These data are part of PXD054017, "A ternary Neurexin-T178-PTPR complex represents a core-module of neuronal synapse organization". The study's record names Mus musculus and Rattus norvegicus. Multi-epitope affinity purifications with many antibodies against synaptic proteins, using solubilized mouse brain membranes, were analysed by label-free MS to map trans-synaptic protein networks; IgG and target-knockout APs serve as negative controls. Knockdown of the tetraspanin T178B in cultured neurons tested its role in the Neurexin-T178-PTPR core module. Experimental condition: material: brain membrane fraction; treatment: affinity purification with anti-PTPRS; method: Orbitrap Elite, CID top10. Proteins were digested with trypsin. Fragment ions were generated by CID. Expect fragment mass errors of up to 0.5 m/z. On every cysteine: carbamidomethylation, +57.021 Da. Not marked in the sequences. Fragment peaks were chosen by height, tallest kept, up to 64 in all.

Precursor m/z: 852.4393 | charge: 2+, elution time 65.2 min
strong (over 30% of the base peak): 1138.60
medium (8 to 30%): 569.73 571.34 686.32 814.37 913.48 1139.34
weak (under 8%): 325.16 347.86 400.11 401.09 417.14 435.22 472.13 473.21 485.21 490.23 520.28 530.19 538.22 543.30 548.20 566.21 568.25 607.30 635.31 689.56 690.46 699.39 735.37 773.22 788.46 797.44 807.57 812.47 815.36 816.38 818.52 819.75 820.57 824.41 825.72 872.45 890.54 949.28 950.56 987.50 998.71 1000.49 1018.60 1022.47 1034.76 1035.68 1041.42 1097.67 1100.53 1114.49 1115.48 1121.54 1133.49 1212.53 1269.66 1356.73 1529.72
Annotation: y(5) = 571.34; y(6) +D = 686.32; y(7) +Q = 814.37; y(8) +V = 913.48; y(9) +Q = 1041.42; y(10) +P = 1138.60; y(10)²⁺ = 569.73; y(11) +M = 1269.66; y(12) +S = 1356.73; y(13)²⁺ +L = 735.37; b(4) = 435.22; b(5) +M = 566.21; b(9) = 1018.60; b(10) +D = 1133.49; b(14) = 1529.72; y(7)-NH3 = 797.44; b(4)-H2O = 417.14; b(5)-H2O = 548.20; b(7)-H2O = 773.22; b(8)-H2O = 872.45; b(9)-H2O = 1000.49; b(10)-H2O = 1115.48; b(11)-H2O = 1212.53; y(7) M+1 = 815.36
Proposed peptides:
1. FSLSMPQVQDPSLVR	0.99
Formula: C75H122N20O23S | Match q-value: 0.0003 | Order not fixed by the main ion series: F1-S2, P11-V14